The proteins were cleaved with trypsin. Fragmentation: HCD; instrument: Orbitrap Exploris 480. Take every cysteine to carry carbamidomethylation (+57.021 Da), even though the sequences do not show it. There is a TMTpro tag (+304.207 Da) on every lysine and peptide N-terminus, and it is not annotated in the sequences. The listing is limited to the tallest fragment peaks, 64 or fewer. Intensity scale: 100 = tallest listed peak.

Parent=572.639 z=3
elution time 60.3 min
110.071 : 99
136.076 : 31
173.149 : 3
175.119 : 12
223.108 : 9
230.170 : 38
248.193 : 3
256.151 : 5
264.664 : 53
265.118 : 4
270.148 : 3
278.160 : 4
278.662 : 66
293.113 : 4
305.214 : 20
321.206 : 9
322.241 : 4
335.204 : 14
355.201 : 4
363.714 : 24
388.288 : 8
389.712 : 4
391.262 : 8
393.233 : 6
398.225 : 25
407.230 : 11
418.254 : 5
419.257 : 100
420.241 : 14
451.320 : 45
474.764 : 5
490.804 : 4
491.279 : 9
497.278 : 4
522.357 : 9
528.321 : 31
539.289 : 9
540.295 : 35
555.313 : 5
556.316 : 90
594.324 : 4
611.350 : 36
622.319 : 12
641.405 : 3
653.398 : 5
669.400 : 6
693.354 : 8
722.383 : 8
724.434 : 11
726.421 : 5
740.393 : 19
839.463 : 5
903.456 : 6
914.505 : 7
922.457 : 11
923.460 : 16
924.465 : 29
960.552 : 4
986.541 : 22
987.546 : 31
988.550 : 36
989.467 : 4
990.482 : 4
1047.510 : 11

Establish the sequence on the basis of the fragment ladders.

Charge 3+ and m/z 572.639 put the neutral mass of the precursor at 1714.895 Da.

y series, read from the C-terminus, starting from water plus a proton (19.018):
y1 451.320: +432.302 = K(+304.21)
y2 611.350: +160.030 = C(+57.02)
y3 740.393: +129.043 = E
y4 903.456: +163.063 = Y
y5 990.482: +87.026 = S
y6 1047.510: +57.028 = G
MH+ exceeds the last y ion by 668.39, corresponding to a stretch of undetermined residues

b ladder as read from the N-terminus, with a proton (1.007) as the base:
b1 419.257: +418.250 = N with the terminal +304.21
b2 556.316: +137.059 = H
b3 669.400: +113.084 = L/I
b4 726.421: +57.021 = G

The peptide in the match is NHLGSYECK, at 1714.896 Da by calculation. Telling L from I takes more than these masses.

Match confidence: confident, 99%
Labelled peaks:
* 451.320 = y1+
* 611.350 = y2+
* 740.393 = y3+
* 903.456 = y4+
* 990.482 = y5+
* 1047.510 = y6+
* 419.257 = b1+
* 556.316 = b2+
* 278.662 = b2++
* 669.400 = b3+
* 335.204 = b3++
* 726.421 = b4+
* 363.714 = b4++
* 407.230 = b5++
* 594.324 = y2-NH3+
* 722.383 = y3-H2O+
* 539.289 = b2-NH3+
* 270.148 = b2-NH3++
* 355.201 = b4-NH3++
* 398.225 = b5-H2O++
* 391.262 = a1+
* 528.321 = a2+
* 641.405 = a3+
* 265.118 = internal YE-CO
* 293.113 = internal YE
* 110.071 = imm. H
* 136.076 = imm. Y
* 305.214 = cleaved tag